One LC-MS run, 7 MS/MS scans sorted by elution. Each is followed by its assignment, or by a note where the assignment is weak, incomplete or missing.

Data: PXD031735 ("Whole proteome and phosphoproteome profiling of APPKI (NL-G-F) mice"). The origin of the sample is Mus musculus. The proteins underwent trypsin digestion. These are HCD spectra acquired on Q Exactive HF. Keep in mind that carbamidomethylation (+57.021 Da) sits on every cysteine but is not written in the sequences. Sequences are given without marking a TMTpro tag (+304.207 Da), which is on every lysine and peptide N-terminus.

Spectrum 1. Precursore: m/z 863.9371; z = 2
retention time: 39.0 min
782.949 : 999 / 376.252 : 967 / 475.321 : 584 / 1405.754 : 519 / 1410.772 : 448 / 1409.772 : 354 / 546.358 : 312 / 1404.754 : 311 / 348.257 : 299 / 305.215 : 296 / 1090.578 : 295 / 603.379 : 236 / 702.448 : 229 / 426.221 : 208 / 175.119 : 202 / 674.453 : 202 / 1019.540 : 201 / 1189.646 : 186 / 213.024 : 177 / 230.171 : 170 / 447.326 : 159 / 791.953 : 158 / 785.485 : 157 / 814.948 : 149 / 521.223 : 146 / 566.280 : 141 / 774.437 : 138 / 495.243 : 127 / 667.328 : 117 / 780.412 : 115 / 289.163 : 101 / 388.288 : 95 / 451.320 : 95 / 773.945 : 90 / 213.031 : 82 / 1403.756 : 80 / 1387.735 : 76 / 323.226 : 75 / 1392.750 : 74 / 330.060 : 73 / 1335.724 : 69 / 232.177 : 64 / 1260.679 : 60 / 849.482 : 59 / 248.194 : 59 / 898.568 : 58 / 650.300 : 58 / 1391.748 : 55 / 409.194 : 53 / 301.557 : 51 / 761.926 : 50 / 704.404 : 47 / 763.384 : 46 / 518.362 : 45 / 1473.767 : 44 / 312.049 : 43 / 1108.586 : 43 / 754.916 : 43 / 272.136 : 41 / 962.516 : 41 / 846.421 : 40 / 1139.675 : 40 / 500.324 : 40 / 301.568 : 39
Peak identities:
y1: 175.119
y2-NH3: 272.136
y2: 289.163
tag ion: 305.215
a1: 348.257
b1: 376.252
y3-NH3: 409.194
y3: 426.221
a2: 447.326
b2: 475.321
y4-H3PO4: 495.243
a3: 518.362
b3: 546.358
y5-H3PO4: 566.280
b4: 603.379
y6-H3PO4: 667.328
a5: 674.453
b5: 702.448
y7-H3PO4: 780.412
b6-CH4SO: 785.485
parent-H3PO4++: 814.948
b6: 849.482
b7-CH4SO: 898.568
Sequence: AVAGVM[Oxidation]ITAS[Phospho]HNR
Reliability: firm
Share of listed intensity explained: 46%; Order taken from the database: I7-S10

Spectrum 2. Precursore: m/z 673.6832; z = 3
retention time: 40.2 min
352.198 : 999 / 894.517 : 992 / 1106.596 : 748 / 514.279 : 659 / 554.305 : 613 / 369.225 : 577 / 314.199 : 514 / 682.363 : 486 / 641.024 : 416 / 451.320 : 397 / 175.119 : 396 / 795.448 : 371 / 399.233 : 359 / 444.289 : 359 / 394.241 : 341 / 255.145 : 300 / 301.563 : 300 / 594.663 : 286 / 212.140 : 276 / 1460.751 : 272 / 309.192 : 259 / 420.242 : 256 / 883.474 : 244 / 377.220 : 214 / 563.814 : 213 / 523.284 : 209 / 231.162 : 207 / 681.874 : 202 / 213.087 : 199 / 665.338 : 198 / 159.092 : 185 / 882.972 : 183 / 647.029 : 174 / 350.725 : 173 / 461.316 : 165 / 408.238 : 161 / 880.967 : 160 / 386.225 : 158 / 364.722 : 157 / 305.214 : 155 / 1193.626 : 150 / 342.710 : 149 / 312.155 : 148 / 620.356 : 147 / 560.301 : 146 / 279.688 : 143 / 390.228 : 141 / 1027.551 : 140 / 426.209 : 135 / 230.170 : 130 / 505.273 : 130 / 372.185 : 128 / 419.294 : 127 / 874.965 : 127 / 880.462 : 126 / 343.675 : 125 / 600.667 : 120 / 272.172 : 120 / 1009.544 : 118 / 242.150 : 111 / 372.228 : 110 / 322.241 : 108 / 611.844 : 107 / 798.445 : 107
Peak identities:
y1: 175.119
PD internal: 213.087
b1++: 231.162
LQ internal: 242.150
y2-NH3: 255.145
y2: 272.172
b2++: 279.688
tag ion: 305.214
PDV internal: 312.155
b3-H3PO4++: 314.199
y3-NH3: 352.198
b4-H3PO4++: 364.722
y3: 369.225
b5-H3PO4++: 408.238
b1: 461.316
y9++: 505.273
b7-H3PO4++: 514.279
y5: 554.305
b8-H3PO4++: 563.814
b9-H3PO4++: 620.356
parent-H3PO4+++: 641.024
y6-NH3: 665.338
y6: 682.363
y7: 795.448
y8: 894.517
y9: 1009.544
b7-H3PO4: 1027.551
y10: 1106.596
y11: 1193.626
y14-H3PO4: 1460.751
Sequence: RPS[Phospho]TSPDVLQGQPPR
Reliability: good
Share of listed intensity explained: 60%; Order taken from the database: S3-T4, G11-Q12

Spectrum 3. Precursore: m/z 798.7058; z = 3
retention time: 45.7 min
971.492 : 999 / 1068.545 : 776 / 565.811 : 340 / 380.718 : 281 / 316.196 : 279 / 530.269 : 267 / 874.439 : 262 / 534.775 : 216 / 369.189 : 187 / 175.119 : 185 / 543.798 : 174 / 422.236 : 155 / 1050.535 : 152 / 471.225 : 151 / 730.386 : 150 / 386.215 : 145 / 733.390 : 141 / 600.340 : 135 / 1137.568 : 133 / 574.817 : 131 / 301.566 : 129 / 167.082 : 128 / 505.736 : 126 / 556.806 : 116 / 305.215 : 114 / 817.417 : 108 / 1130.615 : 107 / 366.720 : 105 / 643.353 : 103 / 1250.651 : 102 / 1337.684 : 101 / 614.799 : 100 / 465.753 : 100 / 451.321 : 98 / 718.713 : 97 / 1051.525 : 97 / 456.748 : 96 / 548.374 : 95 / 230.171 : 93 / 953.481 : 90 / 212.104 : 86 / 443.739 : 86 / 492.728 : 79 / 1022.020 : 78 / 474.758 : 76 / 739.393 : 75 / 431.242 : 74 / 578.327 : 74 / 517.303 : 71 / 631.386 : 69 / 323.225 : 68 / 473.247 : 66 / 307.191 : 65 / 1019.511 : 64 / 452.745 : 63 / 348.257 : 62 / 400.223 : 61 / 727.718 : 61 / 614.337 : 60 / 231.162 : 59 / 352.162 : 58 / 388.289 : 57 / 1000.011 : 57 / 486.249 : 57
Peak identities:
y1: 175.119
PN internal: 212.104
b1++: 231.162
tag ion: 305.215
b3-H3PO4++: 316.196
y3-NH3: 369.189
b4-H3PO4++: 380.718
y3: 386.215
b5-H3PO4++: 431.242
b5-H2O++: 471.225
y4: 473.247
b6-H3PO4++: 474.758
y10++: 486.249
y5: 530.269
y11++: 534.775
b8-H3PO4++: 614.799
b3-H3PO4: 631.386
y6: 643.353
y7: 730.386
y8: 817.417
y9: 874.439
y10-H2O: 953.481
y10: 971.492
y11-H2O: 1050.535
y11-NH3: 1051.525
y11: 1068.545
y12-H3PO4: 1137.568
y13-H3PO4: 1250.651
y14-H3PO4: 1337.684
Sequence: RTS[Phospho]ETSIS[Phospho]PPGSSIGSPNR
Reliability: fair
Runners-up: RT[Phospho]SETSIS[Phospho]PPGSSIGSPNR (speculative)

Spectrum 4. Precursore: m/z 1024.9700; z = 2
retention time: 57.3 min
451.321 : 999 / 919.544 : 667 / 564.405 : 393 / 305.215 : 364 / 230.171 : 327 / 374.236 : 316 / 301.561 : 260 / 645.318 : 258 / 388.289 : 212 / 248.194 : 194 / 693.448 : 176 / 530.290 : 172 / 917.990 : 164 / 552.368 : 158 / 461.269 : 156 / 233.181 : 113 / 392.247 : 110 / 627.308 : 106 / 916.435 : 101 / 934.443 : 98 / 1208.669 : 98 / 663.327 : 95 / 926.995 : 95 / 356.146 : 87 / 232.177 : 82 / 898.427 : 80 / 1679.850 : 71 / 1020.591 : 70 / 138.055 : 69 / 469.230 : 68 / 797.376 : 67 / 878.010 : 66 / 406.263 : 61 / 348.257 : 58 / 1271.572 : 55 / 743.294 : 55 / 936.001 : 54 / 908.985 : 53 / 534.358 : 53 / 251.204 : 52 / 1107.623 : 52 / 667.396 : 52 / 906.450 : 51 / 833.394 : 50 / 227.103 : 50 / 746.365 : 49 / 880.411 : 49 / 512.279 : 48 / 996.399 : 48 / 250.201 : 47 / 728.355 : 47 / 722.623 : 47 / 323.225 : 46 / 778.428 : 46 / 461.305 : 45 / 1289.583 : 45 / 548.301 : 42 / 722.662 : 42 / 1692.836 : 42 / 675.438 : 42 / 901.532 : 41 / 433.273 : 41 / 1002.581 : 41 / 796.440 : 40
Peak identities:
tag ion: 305.215
PEE internal: 356.146
b1: 392.247
y1: 451.321
b2-H3PO4: 461.269
PEEL internal: 469.230
b3-H3PO4: 548.301
y2: 564.405
b4-H3PO4: 663.327
y3-H2O: 675.438
y3: 693.448
b4-H2O: 743.294
y5-H2O: 901.532
y5: 919.544
y6-H2O: 1002.581
y6: 1020.591
y7: 1107.623
Sequence: SS[Phospho]SDT[Phospho]STPEELK
Reliability: tentative
Runners-up: SS[Phospho]S[Phospho]DTSTPEELK (speculative); SSS[Phospho]DT[Phospho]STPEELK (speculative); S[Phospho]SSDT[Phospho]STPEELK (speculative)

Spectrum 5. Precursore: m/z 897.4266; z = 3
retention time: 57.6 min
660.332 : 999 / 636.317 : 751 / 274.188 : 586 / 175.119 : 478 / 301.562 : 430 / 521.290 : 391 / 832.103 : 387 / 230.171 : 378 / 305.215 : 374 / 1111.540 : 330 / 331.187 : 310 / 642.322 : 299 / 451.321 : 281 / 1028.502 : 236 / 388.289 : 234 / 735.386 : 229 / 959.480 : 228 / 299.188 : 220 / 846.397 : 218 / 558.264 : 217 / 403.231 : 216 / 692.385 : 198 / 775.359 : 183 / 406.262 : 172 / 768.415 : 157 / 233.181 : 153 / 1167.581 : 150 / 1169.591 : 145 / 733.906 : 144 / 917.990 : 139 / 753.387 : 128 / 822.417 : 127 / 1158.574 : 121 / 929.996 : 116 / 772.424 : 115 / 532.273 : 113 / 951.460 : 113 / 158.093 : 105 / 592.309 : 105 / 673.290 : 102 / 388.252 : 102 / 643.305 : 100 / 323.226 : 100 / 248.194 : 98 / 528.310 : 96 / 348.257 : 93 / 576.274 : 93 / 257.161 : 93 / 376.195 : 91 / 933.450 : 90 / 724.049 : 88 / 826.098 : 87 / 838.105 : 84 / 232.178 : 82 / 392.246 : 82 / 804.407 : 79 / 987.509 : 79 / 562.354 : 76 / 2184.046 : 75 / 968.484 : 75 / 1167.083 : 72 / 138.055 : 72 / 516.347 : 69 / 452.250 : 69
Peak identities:
y1-NH3: 158.093
y1: 175.119
y2-NH3: 257.161
y2: 274.188
tag ion: 305.215
y3: 403.231
b1: 406.262
b2: 521.290
y4: 532.273
EK internal: 562.354
b3: 636.317
y5-H2O: 642.322
y5-NH3: 643.305
y5: 660.332
b7++: 692.385
b8-H3PO4++: 733.906
b4: 735.386
y6: 775.359
b5-H2O: 804.407
b5: 822.417
y7: 846.397
b6-H2O: 933.450
b6: 951.460
y8: 959.480
y9-H3PO4: 1028.502
Sequence: TDDVSEKT[Phospho]S[Phospho]LADQEEVR
Reliability: good
Share of listed intensity explained: 53%; Order taken from the database: T8-S9

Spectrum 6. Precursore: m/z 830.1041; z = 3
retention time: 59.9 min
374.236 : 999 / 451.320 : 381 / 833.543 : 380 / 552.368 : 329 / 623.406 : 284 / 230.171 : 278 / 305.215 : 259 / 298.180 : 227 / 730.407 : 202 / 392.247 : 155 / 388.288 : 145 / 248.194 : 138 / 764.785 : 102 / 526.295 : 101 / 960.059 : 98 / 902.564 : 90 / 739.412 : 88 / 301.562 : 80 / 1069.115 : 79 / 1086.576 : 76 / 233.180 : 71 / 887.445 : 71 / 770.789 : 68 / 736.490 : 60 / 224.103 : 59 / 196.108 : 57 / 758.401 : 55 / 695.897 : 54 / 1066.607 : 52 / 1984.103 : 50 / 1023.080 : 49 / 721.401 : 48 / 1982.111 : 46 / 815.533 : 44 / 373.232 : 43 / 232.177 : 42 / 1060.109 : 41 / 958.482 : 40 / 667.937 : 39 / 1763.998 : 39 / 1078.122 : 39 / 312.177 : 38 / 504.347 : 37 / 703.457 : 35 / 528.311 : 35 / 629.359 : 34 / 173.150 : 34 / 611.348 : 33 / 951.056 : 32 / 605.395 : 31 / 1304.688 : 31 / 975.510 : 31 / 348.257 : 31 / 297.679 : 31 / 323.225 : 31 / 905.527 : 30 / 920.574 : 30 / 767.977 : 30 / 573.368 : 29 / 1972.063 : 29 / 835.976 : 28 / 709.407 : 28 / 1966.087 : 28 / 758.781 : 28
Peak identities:
tag ion: 305.215
y1: 451.320
b3-H3PO4: 528.311
y2: 552.368
y3-H2O: 605.395
y3: 623.406
b4-H3PO4: 629.359
y7-H3PO4++: 667.937
b8-H3PO4++: 695.897
y8-H3PO4++: 703.457
y4: 736.490
b5-H3PO4: 758.401
y9-H3PO4++: 767.977
y5-H2O: 815.533
y5: 833.543
b6-H3PO4: 887.445
y6-H3PO4: 902.564
b7-H3PO4: 958.482
y13-H3PO4++: 960.059
Sequence: S[Phospho]PGTEEAKS[Phospho]PLATK
Reliability: good
Share of listed intensity explained: 37%; Order taken from the database: S1-S9

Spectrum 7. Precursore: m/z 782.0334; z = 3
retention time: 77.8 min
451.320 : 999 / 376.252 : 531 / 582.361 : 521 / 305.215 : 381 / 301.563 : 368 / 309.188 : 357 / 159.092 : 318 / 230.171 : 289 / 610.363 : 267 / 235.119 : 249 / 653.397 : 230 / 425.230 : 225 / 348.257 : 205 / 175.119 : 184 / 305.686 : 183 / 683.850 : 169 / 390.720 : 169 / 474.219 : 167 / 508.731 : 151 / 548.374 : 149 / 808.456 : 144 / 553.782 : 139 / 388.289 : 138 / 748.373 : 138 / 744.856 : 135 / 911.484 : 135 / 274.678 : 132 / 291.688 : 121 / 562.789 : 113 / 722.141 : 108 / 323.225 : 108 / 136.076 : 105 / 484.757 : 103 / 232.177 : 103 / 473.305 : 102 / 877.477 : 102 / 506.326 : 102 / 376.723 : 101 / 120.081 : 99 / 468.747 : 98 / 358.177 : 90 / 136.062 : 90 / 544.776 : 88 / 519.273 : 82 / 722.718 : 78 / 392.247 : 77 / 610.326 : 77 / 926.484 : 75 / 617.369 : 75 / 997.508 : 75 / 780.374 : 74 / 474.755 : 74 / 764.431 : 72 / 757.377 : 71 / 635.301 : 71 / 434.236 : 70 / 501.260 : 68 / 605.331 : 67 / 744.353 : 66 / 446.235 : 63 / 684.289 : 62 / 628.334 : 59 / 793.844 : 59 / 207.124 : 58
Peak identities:
imm Y: 136.076
b2++: 274.678
y2++: 291.688
tag ion: 305.215
b3-H3PO4++: 309.188
b3++: 358.177
b4-H3PO4++: 390.720
b1: 392.247
y1: 451.320
b5-H3PO4++: 474.219
y2: 582.361
b3-H3PO4: 617.369
y3: 653.397
y4-H2O: 764.431
y5: 911.484
Sequence: SRS[Phospho]YS[Phospho]STSIEEAMK
Reliability: tentative
Runners-up: SRS[Phospho]YSS[Phospho]TSIEEAMK (speculative); SRS[Phospho]YSSTS[Phospho]IEEAMK (speculative); SRS[Phospho]YSST[Phospho]SIEEAMK (speculative)